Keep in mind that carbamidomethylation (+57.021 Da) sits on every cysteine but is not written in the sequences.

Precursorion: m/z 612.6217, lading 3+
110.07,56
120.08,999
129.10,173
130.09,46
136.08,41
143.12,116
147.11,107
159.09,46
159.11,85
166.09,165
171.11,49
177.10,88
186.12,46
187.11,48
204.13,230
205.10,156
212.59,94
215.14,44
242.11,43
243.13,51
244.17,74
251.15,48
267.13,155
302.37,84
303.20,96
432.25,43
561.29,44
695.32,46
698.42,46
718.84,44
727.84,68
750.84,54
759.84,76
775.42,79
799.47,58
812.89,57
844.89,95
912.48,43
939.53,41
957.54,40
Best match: FGIEM(ox)NTDHTLEEVGK (99%)
Chemical formula: C78H122N20O29S
Monoisotopic mass: 1834.8407 Da
Intensity explained: 73%
Bonds covered: 11 of 15
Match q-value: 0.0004
Order taken from the database: M5-D8, T10-L11
Annotation:
* 147.11 = y1
* 204.13 = y2
* 303.20 = y3
* 432.25 = y4
* 561.29 = y5
* 775.42 = y7
* 912.48 = y8
* 695.32 = y12++
* 759.84 = y13++
* 844.89 = y15++
* 205.10 = b2
* 129.10 = y1-H2O
* 130.09 = y1-NH3
* 186.12 = y2-H2O
* 187.11 = y2-NH3
* 727.84 = y13-CH4SO++
* 750.84 = y13-H2O++
* 812.89 = y15-CH4SO++
* 177.10 = a2
* 143.12 = GI-CO internal
* 171.11 = GI internal
* 215.14 = TL internal
* 243.13 = IE internal
* 110.07 = immonium H
* 120.08 = immonium F

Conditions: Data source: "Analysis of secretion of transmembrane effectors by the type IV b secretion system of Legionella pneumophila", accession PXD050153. organism=Legionella pneumophila. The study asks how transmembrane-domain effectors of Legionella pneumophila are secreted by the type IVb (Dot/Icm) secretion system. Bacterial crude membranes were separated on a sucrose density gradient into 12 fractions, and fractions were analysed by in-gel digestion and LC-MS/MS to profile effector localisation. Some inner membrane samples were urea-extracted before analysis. Peptides were generated by digestion with trypsin. The instrument was Q Exactive, and the fragmentation method was HCD.